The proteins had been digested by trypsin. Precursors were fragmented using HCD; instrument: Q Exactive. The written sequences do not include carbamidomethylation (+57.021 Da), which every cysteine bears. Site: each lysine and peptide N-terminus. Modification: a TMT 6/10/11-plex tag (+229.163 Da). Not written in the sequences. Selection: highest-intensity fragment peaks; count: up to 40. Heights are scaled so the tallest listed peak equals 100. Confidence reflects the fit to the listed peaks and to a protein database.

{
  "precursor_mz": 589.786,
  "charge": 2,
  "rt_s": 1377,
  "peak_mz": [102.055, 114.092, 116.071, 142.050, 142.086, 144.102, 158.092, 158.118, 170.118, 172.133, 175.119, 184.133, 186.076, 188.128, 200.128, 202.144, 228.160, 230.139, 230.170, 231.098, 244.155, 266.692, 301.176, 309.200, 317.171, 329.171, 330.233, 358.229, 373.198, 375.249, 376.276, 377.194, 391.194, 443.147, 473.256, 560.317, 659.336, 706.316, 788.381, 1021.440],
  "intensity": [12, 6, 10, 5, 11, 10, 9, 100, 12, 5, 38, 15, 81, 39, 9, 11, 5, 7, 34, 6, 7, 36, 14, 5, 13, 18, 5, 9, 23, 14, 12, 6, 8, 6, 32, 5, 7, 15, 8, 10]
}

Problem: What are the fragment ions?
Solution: 175.119 -> y1 +R, 391.194 -> y3 +SE, 706.316 -> y5 +WE, 358.229 -> b1 +Q, 473.256 -> b2 +D, 659.336 -> b3 +W, 788.381 -> b4 +E, 158.092 -> y1-NH3, 330.233 -> a1, 102.055 -> imm E, 230.170 -> tag ion

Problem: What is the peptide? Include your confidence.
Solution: QDWESER
Assignment confidence: very strong, 98%

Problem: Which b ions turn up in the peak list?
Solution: b1, b2, b3 and b4.